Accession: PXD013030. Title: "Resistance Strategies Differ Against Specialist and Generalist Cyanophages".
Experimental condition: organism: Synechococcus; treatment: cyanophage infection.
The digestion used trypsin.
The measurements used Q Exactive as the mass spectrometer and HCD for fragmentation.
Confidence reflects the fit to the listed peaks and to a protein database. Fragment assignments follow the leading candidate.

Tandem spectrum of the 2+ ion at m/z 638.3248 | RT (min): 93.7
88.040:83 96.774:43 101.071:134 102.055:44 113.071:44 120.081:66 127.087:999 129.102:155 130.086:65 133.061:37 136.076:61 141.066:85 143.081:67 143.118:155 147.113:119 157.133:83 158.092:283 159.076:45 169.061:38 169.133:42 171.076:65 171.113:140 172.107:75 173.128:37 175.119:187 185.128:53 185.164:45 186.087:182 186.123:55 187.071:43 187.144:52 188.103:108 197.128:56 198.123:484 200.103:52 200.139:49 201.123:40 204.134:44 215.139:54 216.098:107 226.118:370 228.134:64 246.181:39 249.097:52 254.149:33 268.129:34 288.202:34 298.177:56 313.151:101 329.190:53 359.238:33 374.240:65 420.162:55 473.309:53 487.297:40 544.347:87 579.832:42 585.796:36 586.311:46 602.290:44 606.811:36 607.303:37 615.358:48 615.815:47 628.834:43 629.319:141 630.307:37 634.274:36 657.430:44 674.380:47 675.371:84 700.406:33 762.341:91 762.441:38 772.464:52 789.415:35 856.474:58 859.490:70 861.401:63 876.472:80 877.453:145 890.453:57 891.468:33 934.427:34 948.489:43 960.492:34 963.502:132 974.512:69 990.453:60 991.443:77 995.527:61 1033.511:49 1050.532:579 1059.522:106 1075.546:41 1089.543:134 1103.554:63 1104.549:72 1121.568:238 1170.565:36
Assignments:
y1 +R: 175.119
y2 +I: 288.202
y3 +A: 359.238
y4 +Q: 487.297
y5 +Q: 615.358
y7 +NF: 876.472
y8 +S: 963.502
y9 +S: 1050.532
y10 +A: 1121.568
b2 +(cam)-PA: 226.118
b3 +S: 313.151
y1-NH3: 158.092
y9-NH3: 1033.511
y10-H2O: 1103.554
y10-NH3: 1104.549
a1: 127.087
a2: 198.123
p-H2O^2: 629.319
int(AS-H2O): 141.066
int(AI-CO): 157.133
int(AS): 159.076
int(QA-CO): 172.107
int(AI): 185.128
int(QA): 200.103
immonium Q: 101.071
immonium F: 120.081
Matches:
- (cam)-PASSNFQQAIR	likely
Neutral mass: 1274.635 Da